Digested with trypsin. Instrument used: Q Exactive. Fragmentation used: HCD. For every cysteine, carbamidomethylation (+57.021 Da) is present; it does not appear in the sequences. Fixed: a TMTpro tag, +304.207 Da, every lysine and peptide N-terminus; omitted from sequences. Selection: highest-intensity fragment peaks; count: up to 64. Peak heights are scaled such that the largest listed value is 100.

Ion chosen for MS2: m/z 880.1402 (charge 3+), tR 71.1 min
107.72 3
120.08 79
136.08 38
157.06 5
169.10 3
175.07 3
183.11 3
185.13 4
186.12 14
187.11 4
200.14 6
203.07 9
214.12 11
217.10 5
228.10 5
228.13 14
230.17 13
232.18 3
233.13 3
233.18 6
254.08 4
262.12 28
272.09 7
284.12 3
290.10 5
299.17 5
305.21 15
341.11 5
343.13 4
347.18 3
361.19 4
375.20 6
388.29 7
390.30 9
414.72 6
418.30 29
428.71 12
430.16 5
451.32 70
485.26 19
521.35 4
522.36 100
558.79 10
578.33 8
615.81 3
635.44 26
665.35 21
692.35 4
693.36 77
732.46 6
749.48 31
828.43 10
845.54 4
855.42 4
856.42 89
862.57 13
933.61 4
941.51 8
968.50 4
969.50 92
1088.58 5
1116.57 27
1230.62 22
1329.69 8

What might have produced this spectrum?
- ICDYLFNVSDSSALNLAK: confident, 99%

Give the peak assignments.
120.08 is F immonium | 136.08 is Y immonium | 157.06 is int. SS-H2O | 169.10 is int. VS-H2O | 175.07 is int. SS | 185.13 is int. AL | 186.12 is int. NV-CO | 187.11 is int. VS | 200.14 is int. LN-CO | 203.07 is int. SD | 214.12 is int. NV | 228.13 is int. LN | 262.12 is int. FN | 272.09 is int. SDS-H2O | 290.10 is int. SDS | 299.17 is int. ALN | 305.21 is tag ion | 361.19 is int. FNV | 375.20 is int. LFN | 390.30 is a1 | 418.30 is b1 | 451.32 is y1 | 522.36 is y2 | 578.33 is b2 | 635.44 is y3 | 693.36 is b3 | 732.46 is y4-NH3 | 749.48 is y4 | 828.43 is a4 | 845.54 is y5-NH3 | 856.42 is b4 | 862.57 is y5 | 933.61 is y6 | 941.51 is a5 | 969.50 is b5 | 1088.58 is a6 | 1116.57 is b6 | 1230.62 is b7 | 1329.69 is b8

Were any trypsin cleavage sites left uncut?
No site was missed.

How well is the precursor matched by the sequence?
The theoretical value, m/z 880.1396, yields a relative error of +0.7 ppm.

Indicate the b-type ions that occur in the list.
b1, b2, b3, b4, b5, b6, b7 and b8.

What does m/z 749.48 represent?
m/z 749.48 = y4; the last 4 residues (NLAK), charge 1+.